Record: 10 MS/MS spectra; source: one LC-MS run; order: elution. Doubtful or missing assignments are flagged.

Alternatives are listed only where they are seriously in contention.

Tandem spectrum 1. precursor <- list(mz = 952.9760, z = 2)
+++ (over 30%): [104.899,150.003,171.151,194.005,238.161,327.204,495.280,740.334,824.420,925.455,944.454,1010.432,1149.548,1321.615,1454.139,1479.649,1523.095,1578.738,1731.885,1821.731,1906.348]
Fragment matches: y2 +GR[Label:13C(6)] = 238.161, y8 = 824.420, y9 +T = 925.455, y11 +SH = 1149.548, y13 +GD = 1321.615, y15 +SA = 1479.649, y15++ = 740.334, y16 +V = 1578.738, b3 +VVQ = 327.204, a2 = 171.151, prec-NH3++ = 944.454
Proposed sequence: VVQVSAGDSHTAALTDDGR[Label:13C(6)]
Confidence in the match: 90%
Share of listed intensity explained: 62%
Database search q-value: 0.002
From protein: Regulator of chromosome condensation (RCC1, P18754)
Protein's organism: Homo sapiens
Order taken from the database: V1-Q3, S5-A6, G7-D8, S9-H10, A12-D17, G18-R19

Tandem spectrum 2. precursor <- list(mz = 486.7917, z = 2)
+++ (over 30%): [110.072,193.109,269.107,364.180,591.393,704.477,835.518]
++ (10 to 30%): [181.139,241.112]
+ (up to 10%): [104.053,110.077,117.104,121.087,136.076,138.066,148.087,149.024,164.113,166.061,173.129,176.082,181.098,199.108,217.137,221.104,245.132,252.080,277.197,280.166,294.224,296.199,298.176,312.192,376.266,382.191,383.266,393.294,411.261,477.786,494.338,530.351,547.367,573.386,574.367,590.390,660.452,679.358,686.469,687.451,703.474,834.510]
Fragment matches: y1 +R[Label:13C(6)] = 181.139, y2 +L = 294.224, y3 +V = 393.294, y4 +T = 494.338, y5 +P = 591.393, y5++ = 296.199, y6 +L = 704.477, y7 +M = 835.518, b2 +HM = 269.107, b3 +L = 382.191, b6 +PTV = 679.358, y1-NH3 = 164.113, y2-NH3 = 277.197, y3-NH3 = 376.266, y5-H2O = 573.386, y5-NH3 = 574.367, y6-H2O = 686.469, y6-NH3 = 687.451, b3-H2O = 364.180, a2 = 241.112, prec-H2O++ = 477.786, PT-H2O internal = 181.098, PT internal = 199.108, ML-CO internal = 217.137, ML internal = 245.132, PTV-H2O internal = 280.166, PTV internal = 298.176, LPT internal = 312.192, LPTV internal = 411.261, imm M = 104.053, imm H = 110.072
Proposed sequence: HMLPTVLR[Label:13C(6)]
Confidence in the match: 99%
Share of listed intensity explained: 83%
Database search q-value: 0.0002
From protein: Serine/threonine-protein phosphatase 2A 65 kDa regulatory subunit A alpha isoform (PPP2R1A, P30153)
Protein's organism: Homo sapiens
Order taken from the database: none

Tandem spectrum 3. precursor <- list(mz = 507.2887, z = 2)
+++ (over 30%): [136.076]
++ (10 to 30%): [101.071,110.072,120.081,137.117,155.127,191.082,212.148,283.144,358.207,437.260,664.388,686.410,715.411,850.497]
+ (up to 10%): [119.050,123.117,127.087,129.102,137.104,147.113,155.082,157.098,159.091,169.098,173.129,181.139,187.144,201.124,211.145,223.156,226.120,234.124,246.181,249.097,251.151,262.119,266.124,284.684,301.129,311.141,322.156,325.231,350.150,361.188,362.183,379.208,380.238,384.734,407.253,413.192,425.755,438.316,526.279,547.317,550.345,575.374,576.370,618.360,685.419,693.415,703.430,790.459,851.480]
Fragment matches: y1 +K[Label:13C(6)15N(2)] = 155.127, y2 +G = 212.148, y3 +L = 325.231, y4 +L = 438.316, y5 +H = 575.374, y6 +Q = 703.430, y7 +F = 850.497, y7++ = 425.755, b2 +YF = 311.141, y1-H2O = 137.117, y4-NH3++ = 211.145, y6-NH3 = 686.410, a2 = 283.144, HL-CO internal = 223.156, HL internal = 251.151, QH internal = 266.124, QHL internal = 379.208, FQH internal = 413.192, FQHL internal = 526.279, imm Q = 101.071, imm H = 110.072, imm F = 120.081, imm Y = 136.076
Proposed sequence: YFQHLLGK[Label:13C(6)15N(2)]
Confidence in the match: 99%
Share of listed intensity explained: 54%
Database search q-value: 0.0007
From protein: Hypoxia up-regulated protein 1 (HYOU1, Q9Y4L1)
Protein's organism: Homo sapiens
Order taken from the database: none

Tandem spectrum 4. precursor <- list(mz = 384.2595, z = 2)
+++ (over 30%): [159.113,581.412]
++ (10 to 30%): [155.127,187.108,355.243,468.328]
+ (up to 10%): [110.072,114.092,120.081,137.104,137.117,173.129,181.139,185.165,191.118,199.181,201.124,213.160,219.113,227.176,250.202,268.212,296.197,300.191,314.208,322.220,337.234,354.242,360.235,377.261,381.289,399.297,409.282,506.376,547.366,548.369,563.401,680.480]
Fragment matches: y1 +K[Label:13C(6)15N(2)] = 155.127, y2 +I = 268.212, y3 +S = 355.243, y4 +I = 468.328, y5 +I = 581.412, y6 +V = 680.480, b2 +SV = 187.108, b3 +I = 300.191, y1-H2O = 137.117, y2-H2O = 250.202, y3-H2O = 337.234, y5-H2O = 563.401, a2 = 159.113, IS-CO internal = 173.129, VI-CO internal = 185.165, II-CO internal = 199.181, IS internal = 201.124, VI internal = 213.160, II internal = 227.176, IIS-H2O internal = 296.197, IIS internal = 314.208
Proposed sequence: SVIISIK[Label:13C(6)15N(2)]
Confidence in the match: 50%
Competing matches: SVLISLK[Label:13C(6)15N(2)], 50%
Leucine and isoleucine cannot be told apart here.

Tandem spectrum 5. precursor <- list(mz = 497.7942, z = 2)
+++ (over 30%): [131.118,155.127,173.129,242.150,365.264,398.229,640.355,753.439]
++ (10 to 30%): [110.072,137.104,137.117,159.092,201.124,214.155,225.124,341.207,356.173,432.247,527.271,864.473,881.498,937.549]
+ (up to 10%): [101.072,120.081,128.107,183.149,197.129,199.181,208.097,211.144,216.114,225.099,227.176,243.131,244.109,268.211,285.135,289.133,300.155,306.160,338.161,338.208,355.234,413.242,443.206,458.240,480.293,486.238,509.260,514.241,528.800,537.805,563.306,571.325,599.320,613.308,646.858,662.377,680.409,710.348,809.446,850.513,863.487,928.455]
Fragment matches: y1 +K[Label:13C(6)15N(2)] = 155.127, y2 +W = 341.207, y3 +G = 398.229, y4 +E = 527.271, y5 +L = 640.355, y6 +I = 753.439, y7 +Q = 881.498, b2 +IQ = 242.150, b3 +I = 355.234, y1-H2O = 137.117, y4-H2O = 509.260, y7-H2O = 863.487, y7-NH3 = 864.473, y7-H2O++ = 432.247, b2-NH3 = 225.124, b3-NH3 = 338.208, a2 = 214.155, IL-CO internal = 199.181, GW-CO internal = 216.114, IL internal = 227.176, GW internal = 244.109, LEG internal = 300.155, ILEG internal = 413.242, LEGW internal = 486.238, imm Q = 101.072, imm W = 159.092
Proposed sequence: IQILEGWK[Label:13C(6)15N(2)]
Confidence in the match: 99%
Share of listed intensity explained: 53%
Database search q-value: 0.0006
From protein: NAD(P)H dehydrogenase [quinone] 1 (NQO1, P15559)
Protein's organism: Homo sapiens
Order taken from the database: none

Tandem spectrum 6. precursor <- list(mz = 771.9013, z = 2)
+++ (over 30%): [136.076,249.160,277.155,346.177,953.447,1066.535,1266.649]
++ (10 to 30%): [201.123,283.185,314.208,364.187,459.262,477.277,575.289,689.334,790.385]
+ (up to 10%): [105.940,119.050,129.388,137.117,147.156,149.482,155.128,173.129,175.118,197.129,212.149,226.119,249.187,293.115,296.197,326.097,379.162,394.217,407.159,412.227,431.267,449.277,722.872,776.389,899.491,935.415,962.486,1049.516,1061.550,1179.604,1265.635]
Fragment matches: y1 +K[Label:13C(6)15N(2)] = 155.128, y2 +G = 212.149, y3 +A = 283.185, y4 +E = 412.227, y5 +Y = 575.289, y6 +N = 689.334, y7 +T = 790.385, y8 +Y = 953.447, y9 +I = 1066.535, y10 +L = 1179.604, y11 +S = 1266.649, b2 +YI = 277.155, b3 +S = 364.187, b4 +L = 477.277, y1-H2O = 137.117, y4-H2O = 394.217, y9-NH3 = 1049.516, b3-H2O = 346.177, b4-H2O = 459.262, a2 = 249.160, a4 = 449.277, IS-CO internal = 173.129, IS internal = 201.123, YE internal = 293.115, ISL-H2O internal = 296.197, ISL internal = 314.208, YTN internal = 379.162, NYE internal = 407.159, imm Y = 136.076
Proposed sequence: YISLIYTNYEAGK[Label:13C(6)15N(2)]
Confidence in the match: 99%
Share of listed intensity explained: 91%
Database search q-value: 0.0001
From protein: Glutathione S-transferase P (GSTP1, P09211)
Protein's organism: Homo sapiens
Order taken from the database: Y1-I2

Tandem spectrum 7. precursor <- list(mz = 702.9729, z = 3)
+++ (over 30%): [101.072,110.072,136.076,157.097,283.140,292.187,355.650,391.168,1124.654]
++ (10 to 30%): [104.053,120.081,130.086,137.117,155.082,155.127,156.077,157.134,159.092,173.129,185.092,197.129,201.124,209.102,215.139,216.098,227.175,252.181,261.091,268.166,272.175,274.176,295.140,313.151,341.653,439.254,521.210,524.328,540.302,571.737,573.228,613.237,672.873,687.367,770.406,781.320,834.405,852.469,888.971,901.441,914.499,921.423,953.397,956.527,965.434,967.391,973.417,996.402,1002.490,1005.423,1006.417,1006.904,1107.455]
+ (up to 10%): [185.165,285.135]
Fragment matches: y1 +K[Label:13C(6)15N(2)] = 155.127, y2 +H = 292.187, y3 +F = 439.254, y4 +T = 540.302, y5 +F = 687.367, y6 +M[Oxidation] = 834.405, y7 +M = 965.434, y16++ = 1005.423, b2 +PS = 185.092, b3 +Q = 313.151, b5 +ME = 573.228, b6++ +H = 355.650, b7 +A = 781.320, b7++ = 391.168, b9++ +ME = 521.210, b10++ +T = 571.737, y1-H2O = 137.117, y2-H2O = 274.176, y6-CH4SO = 770.406, y7-CH4SO = 901.441, y8-CH4SO = 1002.490, y15-NH3++ = 953.397, b3-H2O = 295.140, a2 = 157.097, HA internal = 209.102, SQ internal = 216.098, ME internal = 261.091, FH internal = 285.135, imm Q = 101.072, imm M = 104.053, imm H = 110.072, imm F = 120.081
Proposed sequence: PSQMEHAMETMM[Oxidation]FTFHK[Label:13C(6)15N(2)]
Confidence in the match: 95%
Competing matches: PSQMEHAMETM[Oxidation]MFTFHK[Label:13C(6)15N(2)], 5%
Positional isomers that this scan does not fully resolve.
Share of listed intensity explained: 58%
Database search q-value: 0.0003
From protein: Protein S100-A10 (S100A10, P60903)
Protein's organism: Homo sapiens
Order taken from the database: M4-E5, M8-E9

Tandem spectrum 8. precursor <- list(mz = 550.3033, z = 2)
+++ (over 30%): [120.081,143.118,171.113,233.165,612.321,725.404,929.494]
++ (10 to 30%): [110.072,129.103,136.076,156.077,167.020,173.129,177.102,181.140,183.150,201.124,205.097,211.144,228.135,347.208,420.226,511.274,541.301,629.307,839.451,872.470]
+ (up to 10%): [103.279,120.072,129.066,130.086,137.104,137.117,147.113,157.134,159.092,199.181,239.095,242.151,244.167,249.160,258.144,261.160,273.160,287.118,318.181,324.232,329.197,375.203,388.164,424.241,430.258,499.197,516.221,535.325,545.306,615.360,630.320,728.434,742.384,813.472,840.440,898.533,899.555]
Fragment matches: y1 +R[Label:13C(6)] = 181.140, y3 +GW = 424.241, y4 +S = 511.274, y5 +T = 612.321, y6 +L = 725.404, y7 +F = 872.470, y8 +G = 929.494, b2 +GI = 171.113, b3 +G = 228.135, b4 +F = 375.203, a2 = 143.118, a4 = 347.208, prec-H2O++ = 541.301, GF-CO internal = 177.102, GF internal = 205.097, FL-CO internal = 233.165, FL internal = 261.160, IGF internal = 318.181, imm F = 120.081, imm W = 159.092
Proposed sequence: GIGFLTSGWR[Label:13C(6)]
Confidence in the match: 99%
Share of listed intensity explained: 60%
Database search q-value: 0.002
From protein: Large ribosomal subunit protein mL41 (MRPL41, Q8IXM3)
Protein's organism: Homo sapiens
Order taken from the database: G1-I2, G8-W9

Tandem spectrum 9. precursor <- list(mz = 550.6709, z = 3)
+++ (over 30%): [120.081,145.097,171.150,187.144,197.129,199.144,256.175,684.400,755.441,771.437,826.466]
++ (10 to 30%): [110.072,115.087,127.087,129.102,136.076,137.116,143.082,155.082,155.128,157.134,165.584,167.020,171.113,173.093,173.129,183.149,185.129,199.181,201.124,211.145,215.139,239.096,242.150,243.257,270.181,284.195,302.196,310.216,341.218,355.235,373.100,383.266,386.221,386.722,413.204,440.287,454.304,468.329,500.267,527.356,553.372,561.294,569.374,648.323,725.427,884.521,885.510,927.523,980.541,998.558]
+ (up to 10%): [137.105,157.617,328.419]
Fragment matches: y1 +K[Label:13C(6)15N(2)] = 155.128, y2 +T = 256.175, y4 +LV = 468.329, y5 +T = 569.374, y6 +D = 684.400, y7 +A = 755.441, y8 +A = 826.466, y9 +T = 927.523, y10 +A = 998.558, b2 +VV = 199.144, b3 +A = 270.181, b4 +L = 383.266, b6 +IG = 553.372, y1-H2O = 137.116, y10-H2O = 980.541, a2 = 171.150, VAL internal = 284.195, IGVA internal = 341.218, ALIG internal = 355.235
Proposed sequence: VVALIGVATAADTLVTK[Label:13C(6)15N(2)]
Confidence in the match: 99%
Share of listed intensity explained: 41%
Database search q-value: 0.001
From protein: Palmitoyl-protein thioesterase ABHD10, mitochondrial (ABHD10, Q9NUJ1)
Protein's organism: Homo sapiens
Order taken from the database: I5-G6, L14-V15

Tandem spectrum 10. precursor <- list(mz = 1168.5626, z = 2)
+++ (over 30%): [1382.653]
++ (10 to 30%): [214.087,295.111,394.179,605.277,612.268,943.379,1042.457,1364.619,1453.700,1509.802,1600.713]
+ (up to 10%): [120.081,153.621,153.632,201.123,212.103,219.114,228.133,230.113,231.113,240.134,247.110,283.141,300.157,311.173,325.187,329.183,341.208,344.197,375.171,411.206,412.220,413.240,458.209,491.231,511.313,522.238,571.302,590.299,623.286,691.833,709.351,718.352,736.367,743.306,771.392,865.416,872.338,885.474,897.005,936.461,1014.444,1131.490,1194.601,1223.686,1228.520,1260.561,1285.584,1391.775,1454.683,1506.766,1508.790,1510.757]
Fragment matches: y2 +WK[Label:13C(6)15N(2)] = 341.208, y4 +AV = 511.313, y6 +ME = 771.392, y11 = 1285.584, y12 +P = 1382.653, y12++ = 691.833, y13 +A = 1453.700, b2 +FM[Oxidation] = 295.111, b3 +V = 394.179, b4 +Q = 522.238, b5 +T = 623.286, b6 +I = 736.367, y12-H2O = 1364.619, b2-CH4SO = 231.113, b5-H2O = 605.277, b6-H2O = 718.352, b7-H2O = 865.416, b8-H2O = 936.461, PN internal = 212.103, FA internal = 219.114, VQ internal = 228.133, QT internal = 230.113, M[Oxidation]V internal = 247.110, EAV internal = 300.157, VQT-H2O internal = 311.173, VQT internal = 329.183, M[Oxidation]VQ internal = 375.171, imm F = 120.081
Proposed sequence: FM[Oxidation]VQTIFAPPNTSDMEAVWK[Label:13C(6)15N(2)]
Confidence in the match: 99%
Share of listed intensity explained: 56%
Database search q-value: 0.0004
From protein: Vesicle-associated membrane protein-associated protein A (VAPA, Q9P0L0)
Protein's organism: Homo sapiens
Order taken from the database: F1-M2, P10-D14, M15-E16, A17-V18, W19-K20

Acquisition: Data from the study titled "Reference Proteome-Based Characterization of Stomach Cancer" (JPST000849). The sample was taken from Homo sapiens. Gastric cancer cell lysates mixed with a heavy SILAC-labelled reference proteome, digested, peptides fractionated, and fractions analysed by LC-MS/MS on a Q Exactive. The sample: strain: SNU-1; material: cells; health: stomach cancer; fraction: fraction 7. The protease used was trypsin. MS/MS on Q Exactive, fragmentation by HCD.